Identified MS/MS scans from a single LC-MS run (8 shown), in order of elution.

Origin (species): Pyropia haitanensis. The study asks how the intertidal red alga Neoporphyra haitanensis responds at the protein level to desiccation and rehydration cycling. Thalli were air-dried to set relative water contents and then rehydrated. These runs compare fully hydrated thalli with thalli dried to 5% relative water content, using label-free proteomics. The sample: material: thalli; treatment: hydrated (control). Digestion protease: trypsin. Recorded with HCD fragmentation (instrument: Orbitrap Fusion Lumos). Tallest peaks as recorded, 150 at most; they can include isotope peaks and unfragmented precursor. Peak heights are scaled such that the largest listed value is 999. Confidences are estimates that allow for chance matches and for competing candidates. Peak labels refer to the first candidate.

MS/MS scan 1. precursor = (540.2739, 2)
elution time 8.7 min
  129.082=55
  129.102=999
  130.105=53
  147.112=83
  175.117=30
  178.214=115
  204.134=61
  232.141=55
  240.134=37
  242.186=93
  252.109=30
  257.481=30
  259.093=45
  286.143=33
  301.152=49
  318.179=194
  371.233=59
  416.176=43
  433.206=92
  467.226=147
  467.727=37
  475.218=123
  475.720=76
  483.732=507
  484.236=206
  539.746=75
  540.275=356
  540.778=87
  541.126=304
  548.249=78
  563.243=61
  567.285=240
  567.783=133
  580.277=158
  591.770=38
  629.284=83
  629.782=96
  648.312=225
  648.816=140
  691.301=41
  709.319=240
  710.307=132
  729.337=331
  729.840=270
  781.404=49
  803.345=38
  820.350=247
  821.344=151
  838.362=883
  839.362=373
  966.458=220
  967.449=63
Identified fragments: 147.112 (y1), 204.134 (y2), 318.179 (y3), 433.206 (y4), 580.277 (y5), 709.319 (y6), 838.362 (y7), 966.458 (y8), 483.732 (y8^2), 242.186 (b2), 371.233 (b3), 467.226 (b8^2), 129.102 (y1-H2O), 301.152 (y3-NH3), 416.176 (y4-NH3), 563.243 (y5-NH3), 691.301 (y6-H2O), 820.350 (y7-H2O), 475.218 (y8-NH3^2), 540.275 (precursor^2), 259.093 (int. EE), 130.105 (y1-H2O M+1), 467.727 (b8^2 M+1), 475.720 (y8-NH3^2 M+1), 484.236 (y8^2 M+1), 540.778 (precursor^2 M+1), 839.362 (y7 M+1)
Candidates, best first:
1. IKEEFDNGK, 99%

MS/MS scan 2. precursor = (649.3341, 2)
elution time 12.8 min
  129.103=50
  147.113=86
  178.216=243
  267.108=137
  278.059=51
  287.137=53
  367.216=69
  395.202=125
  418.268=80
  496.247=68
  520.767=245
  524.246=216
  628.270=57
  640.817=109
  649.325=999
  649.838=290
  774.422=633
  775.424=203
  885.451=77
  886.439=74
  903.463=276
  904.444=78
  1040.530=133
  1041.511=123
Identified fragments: 147.113 (y1), 418.268 (y4), 774.422 (y7), 903.463 (y8), 1040.530 (y9), 520.767 (y9^2), 395.202 (b4), 524.246 (b5), 129.103 (y1-H2O), 885.451 (y8-H2O), 886.439 (y8-NH3), 640.817 (precursor-NH3^2), 267.108 (int. HE), 287.137 (int. QTG), 775.424 (y7 M+1)
Candidates, best first:
1. TGVHEPMQTGLK, 90%

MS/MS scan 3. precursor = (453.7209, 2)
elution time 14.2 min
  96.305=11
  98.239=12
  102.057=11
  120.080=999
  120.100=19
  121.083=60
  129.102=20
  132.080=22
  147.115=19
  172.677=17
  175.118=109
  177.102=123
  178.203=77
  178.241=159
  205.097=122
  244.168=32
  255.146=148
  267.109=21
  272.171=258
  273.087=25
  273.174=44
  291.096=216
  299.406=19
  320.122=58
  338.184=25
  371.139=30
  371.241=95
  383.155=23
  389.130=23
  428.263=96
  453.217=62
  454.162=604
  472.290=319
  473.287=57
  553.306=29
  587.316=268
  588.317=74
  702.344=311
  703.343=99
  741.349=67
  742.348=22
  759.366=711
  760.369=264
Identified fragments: 175.118 (y1), 272.171 (y2), 371.241 (y3), 472.290 (y4), 587.316 (y5), 702.344 (y6), 759.366 (y7), 205.097 (b2), 320.122 (b3), 255.146 (y2-NH3), 741.349 (y7-H2O), 177.102 (a2), 389.130 (int. GDDT), 120.080 (immonium F), 121.083 (immonium F M+1), 273.174 (y2 M+1), 588.317 (y5 M+1), 703.343 (y6 M+1), 742.348 (y7-H2O M+1), 760.369 (y7 M+1)
Candidates, best first:
1. FGDDTVPR, 99%

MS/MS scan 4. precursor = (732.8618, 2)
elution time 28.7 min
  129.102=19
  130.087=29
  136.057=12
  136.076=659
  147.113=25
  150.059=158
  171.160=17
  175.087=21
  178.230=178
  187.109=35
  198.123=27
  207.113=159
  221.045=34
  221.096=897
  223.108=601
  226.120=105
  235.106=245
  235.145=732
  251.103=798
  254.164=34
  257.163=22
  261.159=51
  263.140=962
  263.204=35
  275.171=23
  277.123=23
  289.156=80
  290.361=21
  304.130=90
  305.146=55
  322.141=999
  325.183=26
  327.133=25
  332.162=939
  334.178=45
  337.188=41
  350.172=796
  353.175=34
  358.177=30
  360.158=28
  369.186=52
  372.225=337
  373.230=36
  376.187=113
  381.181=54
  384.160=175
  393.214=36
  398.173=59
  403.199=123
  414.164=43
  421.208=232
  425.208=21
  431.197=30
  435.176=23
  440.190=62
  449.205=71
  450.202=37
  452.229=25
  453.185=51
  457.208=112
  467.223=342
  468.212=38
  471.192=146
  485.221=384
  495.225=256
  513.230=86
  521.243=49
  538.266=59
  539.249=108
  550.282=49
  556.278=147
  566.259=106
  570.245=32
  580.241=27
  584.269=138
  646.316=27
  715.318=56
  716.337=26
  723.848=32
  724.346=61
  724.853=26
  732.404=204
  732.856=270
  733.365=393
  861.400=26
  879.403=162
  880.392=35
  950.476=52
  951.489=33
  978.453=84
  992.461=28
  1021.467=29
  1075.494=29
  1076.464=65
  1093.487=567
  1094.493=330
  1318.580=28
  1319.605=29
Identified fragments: 147.113 (y1), 275.171 (y2), 372.225 (y3), 254.164 (b2), 369.186 (b3), 716.337 (b6), 879.403 (b7), 978.453 (b8), 1093.487 (b9), 1318.580 (b11), 129.102 (y1-H2O), 130.087 (y1-NH3), 257.163 (y2-H2O), 861.400 (b7-H2O), 431.197 (b7-H2O^2), 1075.494 (b9-H2O), 1076.464 (b9-NH3), 950.476 (a8), 723.848 (precursor-H2O^2), 724.346 (precursor-NH3^2), 732.856 (precursor^2), 136.076 (immonium Y), 373.230 (y3 M+1), 724.853 (precursor-NH3^2 M+1), 1094.493 (b9 M+1)
Candidates, best first:
1. RPDFEAYVDPQK, 99%

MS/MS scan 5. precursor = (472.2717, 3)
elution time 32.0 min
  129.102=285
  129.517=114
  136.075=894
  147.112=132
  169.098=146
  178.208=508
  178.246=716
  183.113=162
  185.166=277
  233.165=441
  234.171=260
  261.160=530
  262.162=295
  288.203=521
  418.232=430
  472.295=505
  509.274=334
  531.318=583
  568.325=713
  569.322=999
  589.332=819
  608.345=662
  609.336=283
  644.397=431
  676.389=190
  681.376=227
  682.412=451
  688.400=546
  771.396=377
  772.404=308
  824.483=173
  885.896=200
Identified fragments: 147.112 (y1), 418.232 (y4), 531.318 (y5), 644.397 (y6), 509.274 (b5), 608.345 (b6), 771.396 (b7), 129.102 (y1-H2O), 136.075 (immonium Y), 772.404 (b7 M+1)
Candidates, best first:
1. KPAPDVYLLAAEK, 99%

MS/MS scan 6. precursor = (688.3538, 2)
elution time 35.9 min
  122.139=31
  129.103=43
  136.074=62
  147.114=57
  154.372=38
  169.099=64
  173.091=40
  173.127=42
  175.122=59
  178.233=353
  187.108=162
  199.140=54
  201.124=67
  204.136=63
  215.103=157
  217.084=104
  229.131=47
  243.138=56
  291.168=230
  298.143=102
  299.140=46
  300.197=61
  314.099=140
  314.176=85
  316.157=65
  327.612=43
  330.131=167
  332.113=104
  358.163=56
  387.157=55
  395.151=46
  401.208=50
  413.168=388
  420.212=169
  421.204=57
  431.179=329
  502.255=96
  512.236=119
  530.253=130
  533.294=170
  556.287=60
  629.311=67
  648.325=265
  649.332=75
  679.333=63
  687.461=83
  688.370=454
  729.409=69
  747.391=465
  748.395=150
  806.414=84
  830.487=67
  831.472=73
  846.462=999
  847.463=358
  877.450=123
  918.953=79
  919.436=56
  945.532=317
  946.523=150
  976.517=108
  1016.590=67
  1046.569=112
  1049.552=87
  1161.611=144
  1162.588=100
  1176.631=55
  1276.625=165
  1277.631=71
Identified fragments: 147.114 (y1), 204.136 (y2), 291.168 (y3), 420.212 (y4), 533.294 (y5), 648.325 (y6), 747.391 (y7), 846.462 (y8), 945.532 (y9), 1046.569 (y10), 1161.611 (y11), 1276.625 (y12), 215.103 (b2), 330.131 (b3), 431.179 (b4), 530.253 (b5), 629.311 (b6), 129.103 (y1-H2O), 316.157 (y6-NH3^2), 413.168 (b4-H2O), 512.236 (b5-H2O), 187.108 (a2), 502.255 (a5), 201.124 (int. TV), 217.084 (int. DT), 314.099 (int. DDT-H2O), 332.113 (int. DDT), 358.163 (int. DIE), 649.332 (y6 M+1), 748.395 (y7 M+1), 847.463 (y8 M+1), 1277.631 (y12 M+1)
Candidates, best first:
1. VDDTVVVDIESGK, 99%

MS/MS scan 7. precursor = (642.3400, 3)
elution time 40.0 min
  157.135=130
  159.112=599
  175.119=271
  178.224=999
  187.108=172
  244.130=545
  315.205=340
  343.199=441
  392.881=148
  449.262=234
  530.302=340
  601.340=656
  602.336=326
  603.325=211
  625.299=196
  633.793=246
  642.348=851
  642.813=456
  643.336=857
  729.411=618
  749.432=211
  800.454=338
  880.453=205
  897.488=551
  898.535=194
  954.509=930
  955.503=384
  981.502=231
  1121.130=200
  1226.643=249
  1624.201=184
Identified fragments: 175.119 (y1), 530.302 (y4), 601.340 (y5), 729.411 (y6), 800.454 (y7), 897.488 (y8), 954.509 (y9), 1226.643 (y12), 187.108 (b2), 244.130 (b3), 343.199 (b4), 880.453 (y8-NH3), 159.112 (a2), 315.205 (a4)
Candidates, best first:
1. SVGVIGWGSQGPAQAQNLR, 99%

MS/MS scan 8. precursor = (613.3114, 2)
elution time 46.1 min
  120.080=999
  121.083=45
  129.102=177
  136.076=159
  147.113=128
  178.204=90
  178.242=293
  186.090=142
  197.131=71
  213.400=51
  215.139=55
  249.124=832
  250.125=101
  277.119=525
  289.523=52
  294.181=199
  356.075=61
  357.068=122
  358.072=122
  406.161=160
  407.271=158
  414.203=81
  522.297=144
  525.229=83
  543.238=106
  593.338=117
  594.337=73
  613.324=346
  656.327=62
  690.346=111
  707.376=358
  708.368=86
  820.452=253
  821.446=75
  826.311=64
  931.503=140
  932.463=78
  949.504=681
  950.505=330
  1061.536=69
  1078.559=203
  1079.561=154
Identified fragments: 147.113 (y1), 294.181 (y2), 407.271 (y3), 522.297 (y4), 593.338 (y5), 707.376 (y6), 820.452 (y7), 949.504 (y8), 1078.559 (y9), 277.119 (b2), 406.161 (b3), 129.102 (y1-H2O), 690.346 (y6-NH3), 931.503 (y8-H2O), 932.463 (y8-NH3), 1061.536 (y9-NH3), 249.124 (a2), 186.090 (int. NA), 414.203 (int. LNAD), 120.080 (immonium F), 121.083 (immonium F M+1), 250.125 (a2 M+1), 594.337 (y5 M+1), 950.505 (y8 M+1), 1079.561 (y9 M+1)
Candidates, best first:
1. FEELNADLFK, 99%